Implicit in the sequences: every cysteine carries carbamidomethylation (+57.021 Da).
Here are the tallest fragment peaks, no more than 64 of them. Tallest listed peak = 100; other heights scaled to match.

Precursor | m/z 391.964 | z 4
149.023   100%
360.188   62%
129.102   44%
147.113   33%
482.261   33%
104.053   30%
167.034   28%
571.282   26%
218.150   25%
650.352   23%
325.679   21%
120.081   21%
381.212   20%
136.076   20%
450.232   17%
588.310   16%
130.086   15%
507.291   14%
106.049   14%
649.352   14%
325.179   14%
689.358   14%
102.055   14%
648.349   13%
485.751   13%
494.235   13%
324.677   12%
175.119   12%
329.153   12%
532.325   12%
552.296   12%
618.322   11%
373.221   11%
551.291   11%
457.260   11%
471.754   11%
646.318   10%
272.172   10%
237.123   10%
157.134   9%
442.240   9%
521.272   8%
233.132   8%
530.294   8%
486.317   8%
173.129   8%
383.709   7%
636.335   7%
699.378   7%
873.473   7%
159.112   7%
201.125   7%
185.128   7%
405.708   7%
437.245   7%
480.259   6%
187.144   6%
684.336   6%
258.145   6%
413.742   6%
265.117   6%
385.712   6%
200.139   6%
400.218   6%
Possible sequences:
1) RGDLEKEAALTYAK (prob. 0.99)
Modified residues: none
Monoisotopic mass: 1563.8257 Da
Backbone bonds with an ion: 10 of 13
Stretches of unproven order: R1-D3, E7-A8
Peak identities:
E immonium: 102.055
y1-H2O: 129.102
y1-NH3: 130.086
Y immonium: 136.076
y1: 147.113
y2-H2O: 200.139
y2-NH3: 201.125
y2: 218.150
y6-NH3²⁺: 325.179
b3: 329.153
y3: 381.212
int. KEAA: 400.218
b7-H2O²⁺: 405.708
b4: 442.240
b8²⁺: 450.232
y4: 482.261
b9²⁺: 485.751
b5: 571.282
y6-NH3: 649.352
b6: 699.378

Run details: The digest was prepared with trypsin. Mass spectrometer: Orbitrap Exploris 480. Fragmentation method: HCD.